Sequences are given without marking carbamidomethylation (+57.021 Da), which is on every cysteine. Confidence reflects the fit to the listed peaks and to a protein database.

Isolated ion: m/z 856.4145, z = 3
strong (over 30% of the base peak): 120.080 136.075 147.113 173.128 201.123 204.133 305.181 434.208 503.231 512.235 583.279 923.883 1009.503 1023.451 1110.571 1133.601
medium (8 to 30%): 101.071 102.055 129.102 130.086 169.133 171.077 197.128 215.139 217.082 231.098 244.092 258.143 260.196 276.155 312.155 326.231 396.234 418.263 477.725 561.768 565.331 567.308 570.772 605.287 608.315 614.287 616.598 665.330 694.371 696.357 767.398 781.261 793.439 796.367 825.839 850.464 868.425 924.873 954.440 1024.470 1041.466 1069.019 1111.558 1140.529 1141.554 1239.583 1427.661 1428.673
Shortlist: {"RPAAPN(+0.98)GMASSVSTETSEVEFLTGK": 0.99}
Precursor mass error: -0.2 ppm
Backbone bonds with an ion: 19 of 24
Source protein: Protein FAM83F (FAM83F, Q8NEG4)
Taxon: Homo sapiens
Precursor neutral mass: 2566.222 Da
Residues whose order the peaks leave open: R1-A4, P5-N6, S17-E18
Ion assignments: 1110.571 = y10, 512.235 = b11-18^2, 120.080 = immonium F, 147.113 = y1, 434.208 = b9^2, 201.123 = y4-17^2, 204.133 = y2, 1023.451 = b11-18, 1009.503 = y9, 305.181 = y3, 793.439 = y7, 561.768 = b12-18^2, 1239.583 = y11, 1428.673 = y13 M+1, 694.371 = y6, 796.367 = b8, 129.102 = y1-18, 1140.529 = b12, 1427.661 = y13, 197.128 = int LT-18, 614.287 = b13^2, 477.725 = b10^2, 954.440 = b10, 1041.466 = b11, 608.315 = b6, 418.263 = y4, 217.082 = int SE, 130.086 = y1-17, 565.331 = y5, 396.234 = b4, 102.055 = immonium E, 605.287 = b13-18^2, 215.139 = int LT, 665.330 = b7, 570.772 = b12^2

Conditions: Material from Homo sapiens was analysed. Sample conditions: material: colorectal tissue, microdissected cells (FFPE); clinical group: normal mucosa. Peptides were produced with trypsin as the protease. How were the ions fragmented? By HCD.